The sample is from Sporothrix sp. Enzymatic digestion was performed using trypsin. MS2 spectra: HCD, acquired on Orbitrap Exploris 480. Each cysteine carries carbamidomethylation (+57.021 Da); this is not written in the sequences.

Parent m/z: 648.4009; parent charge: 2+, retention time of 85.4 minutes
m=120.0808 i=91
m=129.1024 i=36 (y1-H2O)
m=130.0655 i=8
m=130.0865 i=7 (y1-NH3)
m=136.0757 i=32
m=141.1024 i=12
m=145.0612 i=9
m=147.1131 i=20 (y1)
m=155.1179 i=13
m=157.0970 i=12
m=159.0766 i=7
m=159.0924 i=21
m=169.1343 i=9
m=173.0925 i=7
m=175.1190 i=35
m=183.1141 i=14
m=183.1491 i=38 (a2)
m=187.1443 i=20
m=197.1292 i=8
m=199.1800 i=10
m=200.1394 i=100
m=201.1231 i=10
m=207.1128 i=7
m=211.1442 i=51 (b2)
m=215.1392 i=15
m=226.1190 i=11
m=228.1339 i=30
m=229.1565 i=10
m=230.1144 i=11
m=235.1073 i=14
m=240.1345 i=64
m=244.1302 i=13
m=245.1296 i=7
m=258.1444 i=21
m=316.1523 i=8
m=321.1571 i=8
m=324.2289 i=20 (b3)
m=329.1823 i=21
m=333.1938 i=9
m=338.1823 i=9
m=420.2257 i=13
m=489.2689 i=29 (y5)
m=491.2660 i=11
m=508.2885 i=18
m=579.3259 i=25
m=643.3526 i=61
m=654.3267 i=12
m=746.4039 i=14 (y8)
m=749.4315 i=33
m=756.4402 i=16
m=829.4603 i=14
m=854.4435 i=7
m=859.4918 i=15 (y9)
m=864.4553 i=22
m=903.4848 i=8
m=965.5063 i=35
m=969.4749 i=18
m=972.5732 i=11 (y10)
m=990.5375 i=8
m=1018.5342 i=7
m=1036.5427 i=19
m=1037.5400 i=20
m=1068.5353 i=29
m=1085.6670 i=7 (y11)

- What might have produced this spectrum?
  PLIILSGLPTSGK 0.99

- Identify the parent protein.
  Kti12, chromatin associated (KTI12, A0ABP0BZW7, Sporothrix eucalyptigena), residues 2 to 14; the same sequence is also encoded elsewhere (other genes: 1).